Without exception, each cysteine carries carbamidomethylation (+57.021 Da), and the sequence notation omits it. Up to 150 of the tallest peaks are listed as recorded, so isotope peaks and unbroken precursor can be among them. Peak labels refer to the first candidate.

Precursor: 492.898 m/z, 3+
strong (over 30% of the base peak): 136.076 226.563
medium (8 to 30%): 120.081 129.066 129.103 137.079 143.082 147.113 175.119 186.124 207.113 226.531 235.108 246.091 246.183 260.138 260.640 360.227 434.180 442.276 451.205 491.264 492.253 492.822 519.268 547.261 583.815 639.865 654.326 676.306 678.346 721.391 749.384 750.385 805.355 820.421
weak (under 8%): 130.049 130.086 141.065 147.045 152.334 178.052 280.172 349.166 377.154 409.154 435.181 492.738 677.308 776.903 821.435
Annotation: y1-H2O 129.10; y1-NH3 130.09; imm(Y) 136.08; imm(Y) M+1 137.08; y1 147.11; y2 246.18; y3 360.23; b4-H2O 377.15; internal YMN 409.15; b5-H2O 434.18; b5-H2O M+1 435.18; y4 491.26; b6-H2O 547.26; y5 654.33; b7-H2O 676.31; b7-H2O M+1 677.31; b8-H2O 805.36
Ranking:
1. EGAHGIEEYMNVK, 90%
Mods: none; Formula: C63H97N17O22S; Share of listed intensity explained: 42%; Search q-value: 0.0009; Measured neutral mass: 1475.672 Da

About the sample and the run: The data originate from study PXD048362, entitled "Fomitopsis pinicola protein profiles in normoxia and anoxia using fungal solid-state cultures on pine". Sample: Fomitopsis pinicola. The peptides come from proteins digested with trypsin. Mass spectrometer: Orbitrap Exploris 480.